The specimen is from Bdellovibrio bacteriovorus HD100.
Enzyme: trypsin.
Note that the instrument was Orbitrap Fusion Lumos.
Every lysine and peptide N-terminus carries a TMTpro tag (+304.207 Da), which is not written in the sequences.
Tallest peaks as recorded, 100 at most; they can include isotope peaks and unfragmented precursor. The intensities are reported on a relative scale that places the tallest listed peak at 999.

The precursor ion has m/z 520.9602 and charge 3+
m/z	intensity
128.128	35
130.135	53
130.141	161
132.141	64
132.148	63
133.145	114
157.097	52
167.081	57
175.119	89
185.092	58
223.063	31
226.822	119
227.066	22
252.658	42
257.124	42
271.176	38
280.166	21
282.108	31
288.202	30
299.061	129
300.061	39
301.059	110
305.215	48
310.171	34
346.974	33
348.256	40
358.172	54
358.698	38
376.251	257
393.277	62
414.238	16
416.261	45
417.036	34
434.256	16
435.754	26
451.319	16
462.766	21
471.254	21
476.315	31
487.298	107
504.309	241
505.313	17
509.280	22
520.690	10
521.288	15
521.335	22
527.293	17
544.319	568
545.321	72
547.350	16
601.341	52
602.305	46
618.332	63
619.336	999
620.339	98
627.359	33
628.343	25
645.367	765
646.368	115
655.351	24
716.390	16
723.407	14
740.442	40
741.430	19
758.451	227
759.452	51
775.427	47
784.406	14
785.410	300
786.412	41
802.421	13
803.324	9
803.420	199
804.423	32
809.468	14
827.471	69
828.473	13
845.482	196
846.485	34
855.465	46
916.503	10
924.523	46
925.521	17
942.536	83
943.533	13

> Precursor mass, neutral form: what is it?
Take the m/z, subtract 1.00728, multiply what remains by 3, and you get 1559.859 Da.

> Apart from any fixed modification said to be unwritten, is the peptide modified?
No, nothing to report.

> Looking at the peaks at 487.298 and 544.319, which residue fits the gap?
The gap amounts to 57.021; the matching residue is glycine (G) at residue mass 57.021.

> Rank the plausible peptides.
* AQDPSLTGAQIR: very strong

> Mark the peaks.
619.34 -> b3 | 645.37 -> y6 | 544.32 -> y5 | 785.41 -> b5-H2O | 376.25 -> b1 | 504.31 -> b2 | 758.45 -> y7 | 803.42 -> b5 | 845.48 -> y8 | 130.14 -> reporter ion | 646.37 -> y6 M+1 | 133.15 -> reporter ion | 487.30 -> y4 | 620.34 -> b3 M+1 | 175.12 -> y1 | 942.54 -> y9 | 545.32 -> y5 M+1 | 827.47 -> y8-H2O | 132.14 -> reporter ion | 132.15 -> reporter ion | 185.09 -> int PS | 167.08 -> int PS-H2O | 358.17 -> int TGAQ | 130.14 -> reporter ion | 157.10 -> int PS-CO | 759.45 -> y7 M+1 | 305.22 -> intact tag | 775.43 -> a5 | 602.31 -> b3-NH3 | 924.52 -> y9-H2O | 416.26 -> y3 | 257.12 -> int GAQ | 786.41 -> b5-H2O M+1 | 740.44 -> y7-H2O | 348.26 -> a1 | 271.18 -> y2-NH3 | 128.13 -> reporter ion | 846.49 -> y8 M+1 | 627.36 -> y6-H2O | 804.42 -> b5 M+1 | 476.32 -> a2 | 288.20 -> y2 | 628.34 -> y6-NH3 | 462.77 -> y9-H2O 2+ | 741.43 -> y7-NH3 | 527.29 -> y5-NH3 | 505.31 -> b2 M+1 | 925.52 -> y9-H2O M+1 | 716.39 -> b4 | 414.24 -> y8-H2O 2+ | 943.53 -> y9 M+1 | 828.47 -> y8-H2O M+1 | 916.50 -> b6